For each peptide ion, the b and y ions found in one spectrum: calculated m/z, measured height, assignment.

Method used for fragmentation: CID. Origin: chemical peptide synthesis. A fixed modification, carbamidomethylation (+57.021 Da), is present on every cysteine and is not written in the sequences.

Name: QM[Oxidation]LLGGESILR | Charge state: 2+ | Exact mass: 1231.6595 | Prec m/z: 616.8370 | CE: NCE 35
MZ  abundance  annotation
288.203  6  y2
401.287  3  y3
479.290  3  y9^2
488.319  17  y4
502.269  6  b4
674.383  20  y6
731.405  100  y7
844.489  20  y8
957.573  11  y9

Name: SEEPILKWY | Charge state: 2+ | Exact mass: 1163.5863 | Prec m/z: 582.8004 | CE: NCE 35
MZ  abundance  annotation
182.081  6  y1
217.082  26  b2
346.124  32  b3
361.715  2  y5^2
368.160  31  y2
410.242  12  y6^2
443.177  3  b4
474.763  14  y7^2
492.263  7  b8^2
496.255  48  y3
539.284  1  y8^2
556.261  13  b5
609.340  19  y4
669.345  46  b6
722.424  4  y5
797.440  26  b7
819.476  100  y6
948.519  19  y7
983.520  24  b8

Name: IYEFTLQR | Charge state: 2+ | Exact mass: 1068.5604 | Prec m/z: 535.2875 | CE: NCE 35
MZ  abundance  annotation
175.119  5  y1
277.155  55  b2
303.178  12  y2
397.214  2  y6^2
406.197  27  b3
416.262  17  y3
478.745  11  y7^2
517.309  33  y4
553.266  9  b4
654.313  6  b5
664.378  70  y5
767.397  6  b6
793.420  100  y6
895.456  7  b7
956.484  15  y7

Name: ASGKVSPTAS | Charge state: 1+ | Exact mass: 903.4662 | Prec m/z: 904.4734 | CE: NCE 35
MZ  abundance  annotation
344.193  4  b4
375.187  5  y4
443.261  23  b5
462.219  8  y5
530.293  59  b6
627.346  2  b7
689.383  5  y7
728.394  14  b8
746.404  14  y8
799.431  100  b9
833.436  7  y9

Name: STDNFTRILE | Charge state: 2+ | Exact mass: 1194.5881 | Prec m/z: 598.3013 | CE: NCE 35
MZ  abundance  annotation
261.145  16  y2
304.114  13  b3
374.229  5  y3
411.691  3  b7^2
418.157  3  b4
468.233  23  b8^2
504.261  5  y8^2
524.775  100  b9^2
530.330  8  y4
554.785  5  y9^2
565.225  6  b5
631.377  8  y5
666.273  3  b6
778.446  5  y6
822.374  14  b7
892.489  3  y7
935.458  31  b8
1007.516  4  y8
1048.542  21  b9

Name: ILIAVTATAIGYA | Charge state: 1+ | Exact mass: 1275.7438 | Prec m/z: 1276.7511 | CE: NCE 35
MZ  abundance  annotation
510.365  1  b5
666.346  2  y7
682.450  4  b7
783.497  7  b8
854.535  22  b9
967.619  48  b10
1024.640  42  b11
1163.667  1  y12
1187.703  100  b12